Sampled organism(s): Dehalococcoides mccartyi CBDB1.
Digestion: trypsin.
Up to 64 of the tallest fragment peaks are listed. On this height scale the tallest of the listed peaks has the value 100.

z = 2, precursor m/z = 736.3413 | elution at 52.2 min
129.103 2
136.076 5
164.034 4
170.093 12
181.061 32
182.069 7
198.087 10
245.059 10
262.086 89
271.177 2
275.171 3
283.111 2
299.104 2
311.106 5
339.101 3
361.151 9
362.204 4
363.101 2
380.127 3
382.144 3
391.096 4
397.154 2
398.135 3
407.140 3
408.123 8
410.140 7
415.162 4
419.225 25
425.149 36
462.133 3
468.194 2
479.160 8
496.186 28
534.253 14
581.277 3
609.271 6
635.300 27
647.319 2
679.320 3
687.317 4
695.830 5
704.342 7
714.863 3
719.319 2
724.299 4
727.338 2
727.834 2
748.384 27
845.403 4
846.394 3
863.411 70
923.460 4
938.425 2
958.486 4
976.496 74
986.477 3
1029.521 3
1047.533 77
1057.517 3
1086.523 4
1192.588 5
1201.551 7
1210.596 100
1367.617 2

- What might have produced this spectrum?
  1) NM(ox)YALDLTDGSQK (99%)

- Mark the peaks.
  y1-H2O 129.103, immonium Y 136.076, b2-CH4SO 198.087, b2-NH3 245.059, b2 262.086, y2 275.171, int(M(ox)Y-CO) 283.111, int(M(ox)Y) 311.106, b3-CH4SO 361.151, y3 362.204, int(M(ox)YA) 382.144, a3 397.154, b3-H2O 407.140, b3-NH3 408.123, y4 419.225, b3 425.149, a4 468.194, b4-NH3 479.160, b4 496.186, y5 534.253, a5 581.277, b5 609.271, y6 635.300, y12-CH4SO²⁺ 647.319, y12²⁺ 679.320, parent-CH4SO²⁺ 704.342, b6 724.299, parent-H2O²⁺ 727.338, parent-NH3²⁺ 727.834, y7 748.384, y8-H2O 845.403, y8 863.411, b8 938.425, y9-H2O 958.486, y9 976.496, y10-H2O 1029.521, y10 1047.533, y11-H2O 1192.588, y11 1210.596

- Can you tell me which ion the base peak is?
  m/z 1210.596 is due to y11, that is, the last 11 residues (YALDLTDGSQK), charge 1+.